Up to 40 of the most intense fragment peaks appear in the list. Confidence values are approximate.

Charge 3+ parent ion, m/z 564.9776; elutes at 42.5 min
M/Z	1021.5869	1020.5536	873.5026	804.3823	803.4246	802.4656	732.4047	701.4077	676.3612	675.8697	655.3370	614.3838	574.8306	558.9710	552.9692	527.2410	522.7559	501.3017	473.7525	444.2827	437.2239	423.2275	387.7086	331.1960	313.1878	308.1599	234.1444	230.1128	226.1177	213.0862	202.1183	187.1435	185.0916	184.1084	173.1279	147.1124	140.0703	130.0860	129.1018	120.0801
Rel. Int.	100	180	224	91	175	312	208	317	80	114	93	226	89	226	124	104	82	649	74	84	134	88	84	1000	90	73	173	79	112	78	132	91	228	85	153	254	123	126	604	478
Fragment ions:
* 147.1124 = y1 +K
* 234.1444 = y2 +S
* 331.1960 = y3 +P
* 444.2827 = y4 +L
* 501.3017 = y5 +G
* 614.3838 = y6 +L
* 701.4077 = y7 +S
* 802.4656 = y8 +T
* 873.5026 = y9 +A
* 574.8306 = y11 2+ +KF
* 675.8697 = y13 2+ +SD
* 732.4047 = y14 2+ +L
* 230.1128 = b2 +QT
* 129.1018 = y1-H2O
* 130.0860 = y1-NH3
* 313.1878 = y3-H2O
* 213.0862 = b2-NH3
* 527.2410 = b5-H2O
* 655.3370 = b6-H2O
* 437.2239 = b8-H2O 2+
* 202.1183 = a2
* 558.9710 = precursor-H2O 3+
* 185.0916 = internal PS
* 120.0801 = imm F
Putative peptide: QTLSDKFATSLGLPSK
Confidence: firm, 99%
Calculated monoisotopic mass: 1691.9094 Da; Bond coverage: 12 of 15; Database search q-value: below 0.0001; Measured neutral mass: 1691.911 Da; Order taken from the database: Q1-T2, S4-D5, K6-F7

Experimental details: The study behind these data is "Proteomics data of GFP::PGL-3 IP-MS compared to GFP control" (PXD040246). Sampled organism(s): Caenorhabditis elegans. The sample: material: embryos; treatment: heat stress (26 °C); extract: GFP-Trap immunoprecipitation. Enzyme: trypsin. Mass spectrometer: Orbitrap Exploris 480. Fragmentation method: HCD.